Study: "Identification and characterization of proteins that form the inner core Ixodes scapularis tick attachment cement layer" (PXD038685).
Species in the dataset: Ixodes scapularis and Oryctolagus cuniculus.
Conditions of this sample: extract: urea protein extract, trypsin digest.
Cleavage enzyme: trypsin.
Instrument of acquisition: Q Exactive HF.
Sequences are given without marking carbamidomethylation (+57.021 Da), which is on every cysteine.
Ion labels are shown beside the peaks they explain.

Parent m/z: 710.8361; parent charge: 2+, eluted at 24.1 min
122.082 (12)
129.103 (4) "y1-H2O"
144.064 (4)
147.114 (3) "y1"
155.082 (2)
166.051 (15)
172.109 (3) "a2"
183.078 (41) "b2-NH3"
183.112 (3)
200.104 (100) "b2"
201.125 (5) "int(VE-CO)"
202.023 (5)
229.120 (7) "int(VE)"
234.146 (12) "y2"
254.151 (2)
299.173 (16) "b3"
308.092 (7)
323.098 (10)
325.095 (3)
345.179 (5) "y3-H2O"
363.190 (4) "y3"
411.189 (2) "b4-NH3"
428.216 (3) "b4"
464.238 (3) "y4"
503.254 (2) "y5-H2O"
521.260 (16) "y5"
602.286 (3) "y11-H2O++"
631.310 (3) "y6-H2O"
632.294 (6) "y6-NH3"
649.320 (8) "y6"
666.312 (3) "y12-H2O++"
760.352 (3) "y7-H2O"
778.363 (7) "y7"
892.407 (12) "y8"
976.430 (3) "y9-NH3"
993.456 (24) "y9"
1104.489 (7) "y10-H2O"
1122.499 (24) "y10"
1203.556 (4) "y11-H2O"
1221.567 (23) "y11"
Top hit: AQVETNEQGTESK
Probability correct: 99%
Competing matches: none found
Modifications: none; Precursor error: +7.0 ppm; Intensity explained: 84%; Bond coverage: 11 of 12; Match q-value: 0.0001; Protein match: Cuticular protein, putative (IscW_ISCW024407, B7PPI1); Measured neutral mass: 1419.658 Da; Stretches of unproven order: A1-Q2